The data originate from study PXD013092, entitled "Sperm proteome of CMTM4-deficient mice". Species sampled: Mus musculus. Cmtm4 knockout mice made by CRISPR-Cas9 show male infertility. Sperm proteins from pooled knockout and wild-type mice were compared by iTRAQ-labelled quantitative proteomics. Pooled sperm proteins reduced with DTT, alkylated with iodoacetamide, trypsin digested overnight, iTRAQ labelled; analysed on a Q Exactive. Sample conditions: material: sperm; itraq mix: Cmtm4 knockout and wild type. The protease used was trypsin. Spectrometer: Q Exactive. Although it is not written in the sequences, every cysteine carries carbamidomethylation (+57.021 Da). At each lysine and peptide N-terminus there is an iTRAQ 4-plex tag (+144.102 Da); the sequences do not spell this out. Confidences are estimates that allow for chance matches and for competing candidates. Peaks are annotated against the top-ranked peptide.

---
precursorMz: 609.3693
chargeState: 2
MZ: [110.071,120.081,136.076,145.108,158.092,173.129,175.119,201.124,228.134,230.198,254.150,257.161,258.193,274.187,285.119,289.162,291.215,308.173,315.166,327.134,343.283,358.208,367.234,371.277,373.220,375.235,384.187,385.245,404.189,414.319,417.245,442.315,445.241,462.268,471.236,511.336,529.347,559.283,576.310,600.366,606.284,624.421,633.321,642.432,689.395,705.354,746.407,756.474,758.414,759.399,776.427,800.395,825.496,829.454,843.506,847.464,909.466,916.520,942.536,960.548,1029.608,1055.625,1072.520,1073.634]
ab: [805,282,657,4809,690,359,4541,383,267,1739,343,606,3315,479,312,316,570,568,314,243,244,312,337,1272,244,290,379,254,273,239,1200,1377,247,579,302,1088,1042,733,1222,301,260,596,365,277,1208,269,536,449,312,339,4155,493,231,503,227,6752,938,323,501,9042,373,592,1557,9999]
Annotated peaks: 175.119 (y1); 274.187 (y2); 375.235 (y3); 462.268 (y4); 576.310 (y5); 689.395 (y6); 776.427 (y7); 847.464 (y8); 960.548 (y9); 258.193 (b1); 371.277 (b2); 442.315 (b3); 529.347 (b4); 642.432 (b5); 756.474 (b6); 843.506 (b7); 158.092 (y1-17); 257.161 (y2-17); 358.208 (y3-17); 445.241 (y4-17); 559.283 (y5-17); 758.414 (y7-18); 759.399 (y7-17); 829.454 (y8-18); 942.536 (y9-18); 511.336 (b4-18); 624.421 (b5-18); 825.496 (b7-18); 230.198 (a1); 343.283 (a2); 414.319 (a3); 600.366 (prec-18^2); 173.129 (int(SI-28)); 201.124 (int(SI)); 228.134 (int(IN)); 315.166 (int(SIN)); 385.245 (int(LASI)); 145.108 (intact tag)
Rank 1: LLASINSTVR (firm)
Modified residues: only the fixed ones; Elemental formula: C50[13C]3H96N15[15N]O16; Calculated mass: 1216.7261 Da; Explained intensity: 69%; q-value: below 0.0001; Source protein: DNA damage-binding protein 1 (Ddb1, Q3U1J4); Location: 880-889; Order taken from the database: none